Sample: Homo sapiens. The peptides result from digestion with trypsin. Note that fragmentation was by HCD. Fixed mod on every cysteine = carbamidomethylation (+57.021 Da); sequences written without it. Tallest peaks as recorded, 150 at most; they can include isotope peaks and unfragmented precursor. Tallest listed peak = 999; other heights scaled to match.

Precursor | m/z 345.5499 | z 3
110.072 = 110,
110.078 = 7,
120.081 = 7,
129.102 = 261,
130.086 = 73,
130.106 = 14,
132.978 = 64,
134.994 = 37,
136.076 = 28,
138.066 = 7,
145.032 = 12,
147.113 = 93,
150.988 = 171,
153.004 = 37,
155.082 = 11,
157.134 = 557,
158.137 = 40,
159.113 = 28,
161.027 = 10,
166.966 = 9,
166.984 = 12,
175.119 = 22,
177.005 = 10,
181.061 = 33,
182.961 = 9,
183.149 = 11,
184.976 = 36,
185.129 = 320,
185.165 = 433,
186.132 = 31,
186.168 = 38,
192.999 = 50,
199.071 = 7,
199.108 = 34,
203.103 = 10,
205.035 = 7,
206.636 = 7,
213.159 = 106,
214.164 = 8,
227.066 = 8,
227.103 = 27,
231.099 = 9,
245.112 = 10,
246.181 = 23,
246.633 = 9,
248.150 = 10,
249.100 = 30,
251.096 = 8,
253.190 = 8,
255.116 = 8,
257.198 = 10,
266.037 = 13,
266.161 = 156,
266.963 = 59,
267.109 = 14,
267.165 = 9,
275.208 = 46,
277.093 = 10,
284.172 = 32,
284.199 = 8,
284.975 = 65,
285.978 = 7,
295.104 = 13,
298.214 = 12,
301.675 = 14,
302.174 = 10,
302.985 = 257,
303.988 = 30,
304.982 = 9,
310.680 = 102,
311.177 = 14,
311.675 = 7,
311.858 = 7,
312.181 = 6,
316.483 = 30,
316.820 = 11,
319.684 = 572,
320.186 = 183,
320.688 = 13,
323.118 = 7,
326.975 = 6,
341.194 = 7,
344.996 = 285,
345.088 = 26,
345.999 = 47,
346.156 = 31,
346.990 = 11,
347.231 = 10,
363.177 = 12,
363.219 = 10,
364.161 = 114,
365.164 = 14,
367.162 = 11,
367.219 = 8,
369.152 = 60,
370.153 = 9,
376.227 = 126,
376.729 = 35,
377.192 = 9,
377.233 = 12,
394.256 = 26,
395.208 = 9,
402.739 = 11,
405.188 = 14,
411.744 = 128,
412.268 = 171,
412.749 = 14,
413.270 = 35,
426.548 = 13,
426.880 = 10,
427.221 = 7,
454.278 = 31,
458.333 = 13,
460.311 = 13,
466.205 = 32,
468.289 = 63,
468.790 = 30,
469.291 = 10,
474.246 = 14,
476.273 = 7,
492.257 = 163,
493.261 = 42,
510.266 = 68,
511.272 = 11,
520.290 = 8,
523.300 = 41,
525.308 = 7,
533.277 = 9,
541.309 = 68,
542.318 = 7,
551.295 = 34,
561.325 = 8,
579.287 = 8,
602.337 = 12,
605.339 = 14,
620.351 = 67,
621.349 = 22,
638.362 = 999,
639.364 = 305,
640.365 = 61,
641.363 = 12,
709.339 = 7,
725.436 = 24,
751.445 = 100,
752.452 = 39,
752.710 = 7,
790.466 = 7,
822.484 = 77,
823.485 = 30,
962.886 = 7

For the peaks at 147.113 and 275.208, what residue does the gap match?
They sit 128.095 apart, and that matches lysine (K) (residue mass 128.095).

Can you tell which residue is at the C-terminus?
Lysine (K)

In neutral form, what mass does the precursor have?
Result 1033.628 Da; calc: (m/z − 1.00728) × 3.

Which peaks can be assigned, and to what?
110.072 → immonium H
129.102 → y1-H2O+
130.086 → y1-NH3+
130.106 → y1-H2O+ iso1
147.113 → y1+
157.134 → int LA-CO
158.137 → int LA-CO iso1
185.129 → int LA
185.165 → a2+
186.132 → int LA iso1
186.168 → a2+ iso1
199.108 → int PE-CO
206.636 → y3++
213.159 → b2+
214.164 → b2+ iso1
227.103 → int PE
249.100 → int EH-H2O
257.198 → y2-H2O+
266.161 → int HK
267.109 → int EH
267.165 → int HK iso1
275.208 → y2+
284.199 → b3+
298.214 → int LAL
310.680 → y5-H2O++
319.684 → y5++
320.186 → y5++ iso1
320.688 → y5++ iso2
364.161 → int PEH
365.164 → int PEH iso1
367.219 → y6-H2O++
376.227 → y6++
376.729 → y6++ iso1
377.233 → y6++ iso2
394.256 → y3-H2O+
402.739 → y7-H2O++
411.744 → y7++
412.268 → y3+
413.270 → y3+ iso1
468.289 → y8++
468.790 → y8++ iso1
469.291 → y8++ iso2
492.257 → int PEHK
493.261 → int PEHK iso1
523.300 → y4-H2O+
541.309 → y4+
620.351 → y5-H2O+
621.349 → y5-H2O+ iso1
638.362 → y5+
639.364 → y5+ iso1
640.365 → y5+ iso2
641.363 → y5+ iso3
751.445 → y6+
752.452 → y6+ iso1
822.484 → y7+
823.485 → y7+ iso1

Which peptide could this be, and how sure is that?
VLALPEHKK (99%)